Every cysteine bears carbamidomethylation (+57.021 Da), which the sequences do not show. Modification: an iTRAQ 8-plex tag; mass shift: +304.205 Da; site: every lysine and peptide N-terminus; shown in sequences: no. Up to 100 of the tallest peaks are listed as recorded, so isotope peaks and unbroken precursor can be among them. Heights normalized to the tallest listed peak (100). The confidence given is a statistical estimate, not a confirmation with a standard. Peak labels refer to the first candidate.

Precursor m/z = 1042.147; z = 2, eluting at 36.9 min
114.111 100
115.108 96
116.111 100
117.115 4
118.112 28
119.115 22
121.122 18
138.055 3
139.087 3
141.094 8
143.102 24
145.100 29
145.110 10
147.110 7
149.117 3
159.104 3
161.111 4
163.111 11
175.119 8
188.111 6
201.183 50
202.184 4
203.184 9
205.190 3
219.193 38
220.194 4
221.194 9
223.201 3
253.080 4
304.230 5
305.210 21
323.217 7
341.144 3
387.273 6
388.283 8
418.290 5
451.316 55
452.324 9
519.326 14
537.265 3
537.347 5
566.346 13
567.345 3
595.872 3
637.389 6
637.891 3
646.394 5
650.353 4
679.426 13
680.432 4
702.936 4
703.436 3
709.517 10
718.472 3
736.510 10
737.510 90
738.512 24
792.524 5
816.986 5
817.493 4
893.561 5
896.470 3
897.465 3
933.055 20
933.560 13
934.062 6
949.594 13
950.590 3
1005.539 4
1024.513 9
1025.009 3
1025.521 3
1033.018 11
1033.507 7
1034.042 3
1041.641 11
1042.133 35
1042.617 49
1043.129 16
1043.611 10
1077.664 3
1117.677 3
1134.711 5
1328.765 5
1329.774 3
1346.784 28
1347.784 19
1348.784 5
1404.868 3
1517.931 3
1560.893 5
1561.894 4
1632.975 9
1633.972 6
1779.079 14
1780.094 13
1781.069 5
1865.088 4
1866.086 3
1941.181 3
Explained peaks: 451.316: y1; 566.346: y2; 679.426: y3; 792.524: y4; 893.561: y5; 1134.711: y7; 1346.784: y9; 737.510: b1; 949.594: b3; 1077.664: b4; 595.872: b5++; 646.394: b6++; 1404.868: b7; 702.936: b7++; 1517.931: b8; 1632.975: b9; 816.986: b9++; 1117.677: y7-NH3; 1328.765: y9-H2O; 637.389: b6-H2O++; 709.517: a1; 341.144: int. PDQ; 114.111: reporter; 115.108: reporter; 116.111: reporter; 117.115: reporter; 118.112: reporter; 119.115: reporter; 121.122: reporter; 452.324: y1 M+1; 567.345: y2 M+1; 637.891: b6-H2O++ M+1; 680.432: y3 M+1; 703.436: b7++ M+1; 738.512: b1 M+1; 817.493: b9++ M+1; 950.590: b3 M+1; 1329.774: y9-H2O M+1; 1347.784: y9 M+1; 1348.784: y9 M+2; 1633.972: b9 M+1
Best candidate: KPDQLTILDK
Estimated confidence: 99%
Molecular formula: C73[13C]21H163N22[15N]3O26 | Theoretical neutral mass: 2082.2817 Da | Intensity explained: 56% | Bonds covered: 8 of 9 | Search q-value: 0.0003 | Residues whose order the peaks leave open: P2-D3

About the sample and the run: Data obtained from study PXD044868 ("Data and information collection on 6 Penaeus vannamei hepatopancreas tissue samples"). Sample origin: Penaeus vannamei. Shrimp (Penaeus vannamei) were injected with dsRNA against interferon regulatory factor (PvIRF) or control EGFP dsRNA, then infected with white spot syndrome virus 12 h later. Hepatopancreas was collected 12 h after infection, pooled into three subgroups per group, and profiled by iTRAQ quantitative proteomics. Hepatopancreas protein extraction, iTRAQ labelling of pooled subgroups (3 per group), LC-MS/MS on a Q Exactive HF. Sample details: material: hepatopancreas; treatment: white spot syndrome virus infection; time: 12 h post infection. Digestion enzyme: trypsin. Analysis was carried out on Q Exactive HF.